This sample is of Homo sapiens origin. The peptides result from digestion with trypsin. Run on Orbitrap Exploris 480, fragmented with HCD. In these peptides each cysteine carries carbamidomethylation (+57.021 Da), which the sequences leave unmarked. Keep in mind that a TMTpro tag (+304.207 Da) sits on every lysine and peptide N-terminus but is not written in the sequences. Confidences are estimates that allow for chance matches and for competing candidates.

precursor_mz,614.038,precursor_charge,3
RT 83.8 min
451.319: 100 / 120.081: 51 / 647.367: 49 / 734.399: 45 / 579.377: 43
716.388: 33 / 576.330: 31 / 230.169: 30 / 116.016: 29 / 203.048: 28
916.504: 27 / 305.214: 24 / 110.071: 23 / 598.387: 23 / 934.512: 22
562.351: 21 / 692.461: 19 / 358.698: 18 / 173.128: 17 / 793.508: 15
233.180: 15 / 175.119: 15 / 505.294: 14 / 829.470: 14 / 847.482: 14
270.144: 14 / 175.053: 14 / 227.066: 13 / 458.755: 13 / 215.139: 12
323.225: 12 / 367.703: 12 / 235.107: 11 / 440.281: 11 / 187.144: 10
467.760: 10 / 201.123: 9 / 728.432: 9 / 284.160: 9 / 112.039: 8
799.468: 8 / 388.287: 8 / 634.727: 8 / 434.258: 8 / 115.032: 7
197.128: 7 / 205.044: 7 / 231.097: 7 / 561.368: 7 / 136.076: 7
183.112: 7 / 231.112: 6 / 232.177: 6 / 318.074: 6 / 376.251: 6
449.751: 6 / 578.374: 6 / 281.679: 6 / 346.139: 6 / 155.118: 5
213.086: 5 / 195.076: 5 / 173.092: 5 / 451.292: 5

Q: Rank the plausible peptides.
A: EAAASLSLTLQK
Match confidence: confident, 99%

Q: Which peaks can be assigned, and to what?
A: 173.13 = SL-CO internal, 183.11 = SL-H2O internal, 187.14 = LT-CO internal, 197.13 = LT-H2O internal, 201.12 = SL internal, 215.14 = LT internal, 281.68 = y(2)-NH3^2, 305.21 = whole tag, 434.26 = b(1), 451.32 = y(1), 505.29 = b(2), 561.37 = y(2)-H2O, 562.35 = y(2)-NH3, 576.33 = b(3), 579.38 = y(2), 647.37 = b(4), 692.46 = y(3), 716.39 = b(5)-H2O, 734.40 = b(5), 793.51 = y(4), 829.47 = b(6)-H2O, 847.48 = b(6), 916.50 = b(7)-H2O, 934.51 = b(7)

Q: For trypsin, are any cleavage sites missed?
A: Zero.

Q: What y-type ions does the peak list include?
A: y1, y2, y3 and y4.

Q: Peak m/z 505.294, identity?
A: The peak at m/z 505.294 comes from b(2), that is, the first 2 residues (EA), charge 1+.